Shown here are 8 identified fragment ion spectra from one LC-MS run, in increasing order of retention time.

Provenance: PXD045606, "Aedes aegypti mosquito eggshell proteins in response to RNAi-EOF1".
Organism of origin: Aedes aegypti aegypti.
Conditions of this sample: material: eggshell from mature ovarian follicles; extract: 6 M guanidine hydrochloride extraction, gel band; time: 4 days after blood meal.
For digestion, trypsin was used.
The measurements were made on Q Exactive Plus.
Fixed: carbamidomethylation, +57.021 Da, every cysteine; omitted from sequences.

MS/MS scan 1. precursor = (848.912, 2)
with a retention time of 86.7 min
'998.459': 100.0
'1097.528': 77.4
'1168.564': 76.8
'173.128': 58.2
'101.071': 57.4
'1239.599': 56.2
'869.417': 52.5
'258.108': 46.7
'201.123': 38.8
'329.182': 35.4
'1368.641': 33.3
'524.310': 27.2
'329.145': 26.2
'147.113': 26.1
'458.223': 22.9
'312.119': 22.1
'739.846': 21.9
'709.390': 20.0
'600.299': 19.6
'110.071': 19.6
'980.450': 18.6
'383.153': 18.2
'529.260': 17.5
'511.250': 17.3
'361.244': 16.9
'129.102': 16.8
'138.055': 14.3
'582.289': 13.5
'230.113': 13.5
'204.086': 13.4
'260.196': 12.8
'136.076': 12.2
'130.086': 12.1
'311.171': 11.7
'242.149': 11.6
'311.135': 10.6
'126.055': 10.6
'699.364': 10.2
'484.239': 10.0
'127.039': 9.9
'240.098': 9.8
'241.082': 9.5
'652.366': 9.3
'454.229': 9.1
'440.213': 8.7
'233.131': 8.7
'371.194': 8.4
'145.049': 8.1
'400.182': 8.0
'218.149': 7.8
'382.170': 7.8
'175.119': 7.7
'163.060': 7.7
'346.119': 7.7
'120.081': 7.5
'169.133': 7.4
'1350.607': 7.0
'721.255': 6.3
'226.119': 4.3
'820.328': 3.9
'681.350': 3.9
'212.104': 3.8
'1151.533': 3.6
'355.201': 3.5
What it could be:
  SLQEAAVECGQYTIK (secure, 99%)
Intensity explained: 82%
Peak annotations:
147.11: y1+
260.20: y2+
361.24: y3+
524.31: y4+
652.37: y5+
709.39: y6+
869.42: y7+
998.46: y8+
1097.53: y9+
1168.56: y10+
1239.60: y11+
1368.64: y12+
201.12: b2+
329.18: b3+
458.22: b4+
529.26: b5+
600.30: b6+
699.36: b7+
129.10: y1-H2O+
130.09: y1-NH3+
980.45: y8-H2O+
1151.53: y10-NH3+
739.85: y13-H2O++
311.17: b3-H2O+
440.21: b4-H2O+
511.25: b5-H2O+
582.29: b6-H2O+
681.35: b7-H2O+
173.13: a2+
230.11: internal QE-CO
240.10: internal QE-H2O
242.15: internal LQ
258.11: internal QE
311.14: internal QEA-H2O
329.15: internal QEA
346.12: internal CGQ
371.19: internal LQE
400.18: internal QEAA
101.07: Q immonium
136.08: Y immonium

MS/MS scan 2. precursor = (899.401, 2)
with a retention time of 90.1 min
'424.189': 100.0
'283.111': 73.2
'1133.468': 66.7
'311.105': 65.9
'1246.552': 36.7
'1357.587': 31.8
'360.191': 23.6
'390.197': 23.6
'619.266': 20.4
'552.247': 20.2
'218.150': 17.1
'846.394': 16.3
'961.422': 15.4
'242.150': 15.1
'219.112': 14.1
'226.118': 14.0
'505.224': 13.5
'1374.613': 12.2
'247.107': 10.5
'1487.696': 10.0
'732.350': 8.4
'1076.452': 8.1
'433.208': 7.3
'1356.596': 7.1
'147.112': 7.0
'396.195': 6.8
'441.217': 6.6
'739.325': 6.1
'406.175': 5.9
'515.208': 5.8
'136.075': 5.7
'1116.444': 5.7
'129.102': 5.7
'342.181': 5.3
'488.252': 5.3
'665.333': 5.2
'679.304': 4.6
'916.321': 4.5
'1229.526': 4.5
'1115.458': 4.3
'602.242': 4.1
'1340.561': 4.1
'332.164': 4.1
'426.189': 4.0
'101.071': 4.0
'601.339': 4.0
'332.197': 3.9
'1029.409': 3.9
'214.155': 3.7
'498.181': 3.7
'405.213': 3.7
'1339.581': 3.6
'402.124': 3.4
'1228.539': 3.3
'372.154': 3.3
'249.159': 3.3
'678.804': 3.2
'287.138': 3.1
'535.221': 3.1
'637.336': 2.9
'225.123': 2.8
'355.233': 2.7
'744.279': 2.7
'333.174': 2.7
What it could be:
  M(+15.99)YIQLGDDNLNDGDAK (secure, 99%)
Intensity explained: 86%
Species: Aedes aegypti
Peak annotations:
147.11: y1+
218.15: y2+
333.17: y3+
390.20: y4+
505.22: y5+
619.27: y6+
732.35: y7+
846.39: y8+
961.42: y9+
1076.45: y10+
1133.47: y11+
1246.55: y12+
1374.61: y13+
1487.70: y14+
311.11: b2+
424.19: b3+
552.25: b4+
665.33: b5+
129.10: y1-H2O+
602.24: y6-NH3+
1115.46: y11-H2O+
1116.44: y11-NH3+
1228.54: y12-H2O+
1229.53: y12-NH3+
1356.60: y13-H2O+
1357.59: y13-NH3+
678.80: y13-H2O++
247.11: b2-CH4SO+
360.19: b3-CH4SO+
406.18: b3-H2O+
488.25: b4-CH4SO+
535.22: b4-NH3+
283.11: a2+
396.20: a3+
637.34: a5+
214.16: internal IQ-CO
242.15: internal IQ
355.23: internal IQL
402.12: internal GDDN
405.21: internal YIQ
101.07: Q immonium
136.08: Y immonium
679.30: y13-H2O++ isotope

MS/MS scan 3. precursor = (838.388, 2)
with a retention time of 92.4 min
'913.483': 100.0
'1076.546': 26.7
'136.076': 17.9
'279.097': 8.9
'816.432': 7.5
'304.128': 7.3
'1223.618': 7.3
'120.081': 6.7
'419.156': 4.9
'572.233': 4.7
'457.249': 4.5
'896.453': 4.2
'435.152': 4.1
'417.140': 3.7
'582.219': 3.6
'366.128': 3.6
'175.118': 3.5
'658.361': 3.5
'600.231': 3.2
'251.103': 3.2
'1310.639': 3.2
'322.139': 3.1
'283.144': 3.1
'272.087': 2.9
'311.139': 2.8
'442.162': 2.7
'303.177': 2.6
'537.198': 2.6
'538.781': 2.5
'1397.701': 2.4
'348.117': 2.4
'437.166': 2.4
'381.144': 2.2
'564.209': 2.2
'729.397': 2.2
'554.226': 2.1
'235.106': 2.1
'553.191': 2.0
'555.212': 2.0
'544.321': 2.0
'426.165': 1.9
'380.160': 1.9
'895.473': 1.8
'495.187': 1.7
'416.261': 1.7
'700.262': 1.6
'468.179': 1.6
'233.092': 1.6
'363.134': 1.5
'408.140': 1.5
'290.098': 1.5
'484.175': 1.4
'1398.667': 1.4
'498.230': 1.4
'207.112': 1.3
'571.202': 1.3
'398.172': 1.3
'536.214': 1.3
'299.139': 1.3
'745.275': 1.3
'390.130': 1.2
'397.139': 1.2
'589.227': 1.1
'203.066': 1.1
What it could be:
  YDSSFYPSANQLQR (secure, 99%)
Intensity explained: 85%
Species: Aedes aegypti
Peak annotations:
175.12: y1+
303.18: y2+
416.26: y3+
544.32: y4+
658.36: y5+
729.40: y6+
816.43: y7+
913.48: y8+
457.25: y8++
1076.55: y9+
538.78: y9++
1223.62: y10+
1310.64: y11+
279.10: b2+
366.13: b3+
600.23: b5+
895.47: y8-H2O+
896.45: y8-NH3+
348.12: b3-H2O+
435.15: b4-H2O+
582.22: b5-H2O+
745.28: b6-H2O+
251.10: a2+
572.23: a5+
203.07: internal DS
207.11: internal SF-CO
235.11: internal SF
272.09: internal DSS-H2O
283.14: internal FY-CO
290.10: internal DSS
304.13: internal SSF-H2O
311.14: internal FY
322.14: internal SSF
380.16: internal SFY-H2O
398.17: internal SFY
437.17: internal DSSF
498.23: internal PSANQ
120.08: F immonium
136.08: Y immonium

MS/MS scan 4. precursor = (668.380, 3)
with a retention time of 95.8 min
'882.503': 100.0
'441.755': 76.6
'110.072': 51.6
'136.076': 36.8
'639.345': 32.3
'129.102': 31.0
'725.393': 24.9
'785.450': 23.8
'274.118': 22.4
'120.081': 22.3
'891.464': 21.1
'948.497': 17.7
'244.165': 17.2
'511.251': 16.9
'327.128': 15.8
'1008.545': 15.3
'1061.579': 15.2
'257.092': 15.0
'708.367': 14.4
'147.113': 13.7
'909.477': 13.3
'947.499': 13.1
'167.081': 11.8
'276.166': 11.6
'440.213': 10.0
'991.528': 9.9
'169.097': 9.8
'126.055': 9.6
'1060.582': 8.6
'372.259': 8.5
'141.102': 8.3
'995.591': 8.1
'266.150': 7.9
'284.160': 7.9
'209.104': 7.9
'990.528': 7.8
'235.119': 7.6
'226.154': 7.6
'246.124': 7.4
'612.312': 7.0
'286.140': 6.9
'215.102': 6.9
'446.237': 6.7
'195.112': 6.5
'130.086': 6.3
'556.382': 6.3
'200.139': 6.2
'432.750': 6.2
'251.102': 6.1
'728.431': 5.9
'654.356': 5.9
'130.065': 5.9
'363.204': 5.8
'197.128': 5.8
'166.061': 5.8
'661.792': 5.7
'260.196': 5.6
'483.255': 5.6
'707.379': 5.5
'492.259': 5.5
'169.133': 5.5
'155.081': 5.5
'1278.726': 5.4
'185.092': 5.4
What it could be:
  IGINQQAPSVLPGGDLAKPK (secure, 99%)
Intensity explained: 59%
Peak annotations:
147.11: y1+
244.17: y2+
372.26: y3+
556.38: y5+
728.43: y7+
785.45: y8+
882.50: y9+
441.76: y9++
995.59: y10+
654.36: b6+
725.39: b7+
909.48: b9+
1008.55: b10+
129.10: y1-H2O+
130.09: y1-NH3+
226.15: y2-H2O+
432.75: y9-H2O++
707.38: b7-H2O+
708.37: b7-NH3+
891.46: b9-H2O+
990.53: b10-H2O+
991.53: b10-NH3+
141.10: internal AP-CO
155.08: internal PG
167.08: internal PS-H2O
169.10: internal AP
185.09: internal PS
200.14: internal AK
266.15: internal PSV-H2O
284.16: internal PSV
286.14: internal GDL
327.13: internal PGGD
440.21: internal PGGDL
511.25: internal PGGDLA

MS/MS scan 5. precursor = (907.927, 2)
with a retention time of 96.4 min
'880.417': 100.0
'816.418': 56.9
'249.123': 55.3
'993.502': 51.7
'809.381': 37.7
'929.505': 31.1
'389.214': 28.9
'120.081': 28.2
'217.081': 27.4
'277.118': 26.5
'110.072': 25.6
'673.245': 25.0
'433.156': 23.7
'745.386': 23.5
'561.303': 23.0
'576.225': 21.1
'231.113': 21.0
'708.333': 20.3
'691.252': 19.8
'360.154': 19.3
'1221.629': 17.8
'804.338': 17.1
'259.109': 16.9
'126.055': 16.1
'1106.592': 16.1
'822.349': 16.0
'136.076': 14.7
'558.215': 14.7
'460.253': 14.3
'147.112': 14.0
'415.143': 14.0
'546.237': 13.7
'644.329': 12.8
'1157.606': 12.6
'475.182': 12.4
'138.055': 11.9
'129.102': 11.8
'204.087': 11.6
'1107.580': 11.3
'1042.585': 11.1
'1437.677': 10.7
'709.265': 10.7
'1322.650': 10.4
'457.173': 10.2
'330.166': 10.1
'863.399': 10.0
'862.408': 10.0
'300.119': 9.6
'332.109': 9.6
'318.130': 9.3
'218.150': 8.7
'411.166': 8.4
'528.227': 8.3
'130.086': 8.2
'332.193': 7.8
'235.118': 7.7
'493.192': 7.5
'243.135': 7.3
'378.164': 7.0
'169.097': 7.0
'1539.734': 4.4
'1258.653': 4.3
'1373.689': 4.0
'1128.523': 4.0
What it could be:
  EFTDTDLIATM(+15.99)TAGNAK (secure, 99%)
Intensity explained: 77%
Peak annotations:
147.11: y1+
218.15: y2+
332.19: y3+
389.21: y4+
460.25: y5+
561.30: y6+
708.33: y7+
809.38: y8+
880.42: y9+
993.50: y10+
1106.59: y11+
1322.65: y13+
1437.68: y14+
277.12: b2+
378.16: b3+
493.19: b4+
709.27: b6+
822.35: b7+
129.10: y1-H2O+
130.09: y1-NH3+
745.39: y8-CH4SO+
816.42: y9-CH4SO+
862.41: y9-H2O+
863.40: y9-NH3+
929.51: y10-CH4SO+
1042.59: y11-CH4SO+
1157.61: y12-CH4SO+
1258.65: y13-CH4SO+
1373.69: y14-CH4SO+
259.11: b2-H2O+
360.15: b3-H2O+
475.18: b4-H2O+
576.23: b5-H2O+
691.25: b6-H2O+
804.34: b7-H2O+
249.12: a2+
217.08: internal TD
300.12: internal TDT-H2O
318.13: internal TDT
330.17: internal TDL
332.11: internal DTD
433.16: internal TDTD
120.08: F immonium

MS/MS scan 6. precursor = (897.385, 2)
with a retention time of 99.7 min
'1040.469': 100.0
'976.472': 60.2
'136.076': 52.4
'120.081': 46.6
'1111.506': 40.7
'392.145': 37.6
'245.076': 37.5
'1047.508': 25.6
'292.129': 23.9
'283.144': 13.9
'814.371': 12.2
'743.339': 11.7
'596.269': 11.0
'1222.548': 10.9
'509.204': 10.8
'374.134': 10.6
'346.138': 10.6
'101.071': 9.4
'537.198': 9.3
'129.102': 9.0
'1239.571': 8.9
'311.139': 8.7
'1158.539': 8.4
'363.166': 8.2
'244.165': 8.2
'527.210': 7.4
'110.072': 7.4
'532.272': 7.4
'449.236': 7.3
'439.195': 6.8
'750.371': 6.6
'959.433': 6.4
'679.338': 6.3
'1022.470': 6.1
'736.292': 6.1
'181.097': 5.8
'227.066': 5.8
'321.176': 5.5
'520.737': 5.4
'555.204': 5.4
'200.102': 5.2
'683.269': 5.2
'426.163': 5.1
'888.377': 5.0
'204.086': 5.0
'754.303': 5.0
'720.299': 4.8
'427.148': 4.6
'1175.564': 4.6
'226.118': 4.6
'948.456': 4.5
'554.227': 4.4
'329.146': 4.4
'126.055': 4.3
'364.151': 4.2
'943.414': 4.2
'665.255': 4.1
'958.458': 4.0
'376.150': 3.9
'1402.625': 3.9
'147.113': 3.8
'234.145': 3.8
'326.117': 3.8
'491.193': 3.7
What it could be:
  EDFYQAPEAFM(+15.99)QSSK (secure, 99%)
Intensity explained: 87%
Peak annotations:
147.11: y1+
234.15: y2+
321.18: y3+
449.24: y4+
596.27: y5+
743.34: y6+
814.37: y7+
943.41: y8+
1040.47: y9+
520.74: y9++
1111.51: y10+
1239.57: y11+
1402.63: y12+
245.08: b2+
392.15: b3+
555.20: b4+
683.27: b5+
754.30: b6+
129.10: y1-H2O+
532.27: y5-CH4SO+
679.34: y6-CH4SO+
750.37: y7-CH4SO+
976.47: y9-CH4SO+
1022.47: y9-H2O+
1047.51: y10-CH4SO+
1175.56: y11-CH4SO+
1222.55: y11-NH3+
227.07: b2-H2O+
374.13: b3-H2O+
537.20: b4-H2O+
665.26: b5-H2O+
736.29: b6-H2O+
364.15: a3+
527.21: a4+
888.38: parent-H2O++
200.10: internal QA
283.14: internal FY-CO
292.13: internal YQ
311.14: internal FY
363.17: internal YQA
426.16: internal DFY
439.20: internal FYQ
554.23: internal DFYQ
720.30: internal PEAFM(+15.99)Q
101.07: Q immonium
120.08: F immonium
136.08: Y immonium

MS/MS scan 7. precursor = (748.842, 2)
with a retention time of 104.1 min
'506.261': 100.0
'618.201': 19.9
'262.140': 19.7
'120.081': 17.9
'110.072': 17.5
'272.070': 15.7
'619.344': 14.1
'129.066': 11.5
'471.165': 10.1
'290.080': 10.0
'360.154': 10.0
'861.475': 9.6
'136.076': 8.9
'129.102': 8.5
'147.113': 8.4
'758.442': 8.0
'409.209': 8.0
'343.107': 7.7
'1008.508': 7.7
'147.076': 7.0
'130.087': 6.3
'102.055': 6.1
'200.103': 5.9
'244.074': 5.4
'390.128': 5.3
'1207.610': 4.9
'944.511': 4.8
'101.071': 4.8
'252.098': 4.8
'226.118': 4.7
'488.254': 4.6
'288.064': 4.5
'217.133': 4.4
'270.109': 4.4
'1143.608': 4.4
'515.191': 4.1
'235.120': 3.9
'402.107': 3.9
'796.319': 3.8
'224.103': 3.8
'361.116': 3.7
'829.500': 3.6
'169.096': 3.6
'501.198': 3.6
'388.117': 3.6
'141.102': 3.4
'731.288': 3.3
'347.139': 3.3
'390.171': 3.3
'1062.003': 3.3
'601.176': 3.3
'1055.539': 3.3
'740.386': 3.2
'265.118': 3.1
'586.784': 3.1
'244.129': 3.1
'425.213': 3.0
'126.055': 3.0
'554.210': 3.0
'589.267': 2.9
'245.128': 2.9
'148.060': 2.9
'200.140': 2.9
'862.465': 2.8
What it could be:
  ECAQM(+15.99)LEIPFDK (secure, 99%)
Intensity explained: 68%
Peak annotations:
147.11: y1+
262.14: y2+
409.21: y3+
506.26: y4+
619.34: y5+
861.48: y7+
1008.51: y8+
1207.61: y10+
290.08: b2+
361.12: b3+
129.10: y1-H2O+
130.09: y1-NH3+
244.13: y2-H2O+
488.25: y4-H2O+
944.51: y8-CH4SO+
1143.61: y10-CH4SO+
272.07: b2-H2O+
343.11: b3-H2O+
471.17: b4-H2O+
618.20: b5-H2O+
731.29: b6-H2O+
102.06: a1+
200.10: internal AQ
217.13: internal PF-CO
245.13: internal PF
347.14: internal AQM(+15.99)
360.15: internal PFD
390.17: internal M(+15.99)LE
101.07: Q immonium
120.08: F immonium

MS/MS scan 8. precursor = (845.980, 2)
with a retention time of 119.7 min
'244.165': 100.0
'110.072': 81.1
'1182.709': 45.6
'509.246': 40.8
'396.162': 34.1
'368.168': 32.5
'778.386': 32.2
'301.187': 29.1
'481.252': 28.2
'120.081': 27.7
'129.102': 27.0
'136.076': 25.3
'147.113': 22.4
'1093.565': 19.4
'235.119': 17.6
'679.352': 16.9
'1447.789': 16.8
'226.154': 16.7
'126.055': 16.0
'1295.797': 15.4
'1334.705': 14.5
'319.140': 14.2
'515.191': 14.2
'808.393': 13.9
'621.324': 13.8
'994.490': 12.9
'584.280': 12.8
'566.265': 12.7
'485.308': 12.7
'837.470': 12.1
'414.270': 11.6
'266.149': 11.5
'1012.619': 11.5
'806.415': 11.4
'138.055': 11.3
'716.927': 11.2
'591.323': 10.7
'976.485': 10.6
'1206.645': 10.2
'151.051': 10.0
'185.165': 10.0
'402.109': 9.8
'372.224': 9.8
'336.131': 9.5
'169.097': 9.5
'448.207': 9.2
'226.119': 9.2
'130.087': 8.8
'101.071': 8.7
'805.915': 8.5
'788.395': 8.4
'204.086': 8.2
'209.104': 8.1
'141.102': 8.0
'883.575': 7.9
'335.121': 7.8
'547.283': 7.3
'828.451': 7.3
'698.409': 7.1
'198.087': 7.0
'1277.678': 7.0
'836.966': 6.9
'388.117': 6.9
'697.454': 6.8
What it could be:
  GSNHLGIESVVIAGLPK (secure, 99%)
Intensity explained: 60%
Peak annotations:
147.11: y1+
244.17: y2+
414.27: y4+
485.31: y5+
697.45: y7+
1182.71: y12+
1295.80: y13+
716.93: y14++
396.16: b4+
509.25: b5+
566.27: b6+
679.35: b7+
808.39: b8+
994.49: b10+
1093.57: b11+
547.28: b11++
1206.65: b12+
1277.68: b13+
1334.71: b14+
1447.79: b15+
129.10: y1-H2O+
130.09: y1-NH3+
226.15: y2-H2O+
976.49: b10-H2O+
368.17: a4+
481.25: a5+
836.97: parent-H2O++
837.47: parent-NH3++
110.07: H immonium